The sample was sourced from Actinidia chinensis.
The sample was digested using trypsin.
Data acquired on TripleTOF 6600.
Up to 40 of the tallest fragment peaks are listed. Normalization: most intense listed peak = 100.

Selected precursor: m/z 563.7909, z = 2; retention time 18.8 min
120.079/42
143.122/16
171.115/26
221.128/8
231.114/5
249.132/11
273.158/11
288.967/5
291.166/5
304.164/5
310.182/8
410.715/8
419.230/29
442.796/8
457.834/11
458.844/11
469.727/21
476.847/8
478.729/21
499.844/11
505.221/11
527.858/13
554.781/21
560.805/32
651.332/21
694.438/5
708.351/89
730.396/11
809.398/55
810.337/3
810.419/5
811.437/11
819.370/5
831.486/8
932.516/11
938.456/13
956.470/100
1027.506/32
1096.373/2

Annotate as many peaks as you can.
{"immonium F": 120.079, "b2": 171.115, "y3-H2O": 273.158, "y3": 291.166, "b4": 419.230, "y10-H2O(2+)": 469.727, "parent-H2O(2+)": 554.781, "y7": 651.332, "y8": 708.351, "y9": 809.398, "y10-H2O": 938.456, "y10": 956.470, "y11": 1027.506}

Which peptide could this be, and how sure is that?
  VAFTGSTATGSK	firm

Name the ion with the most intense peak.
m/z 956.470 represents y10, namely the last 10 residues (FTGSTATGSK), charge 1+.

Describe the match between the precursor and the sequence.
The computed m/z is 563.7906; the error is therefore +0.6 ppm.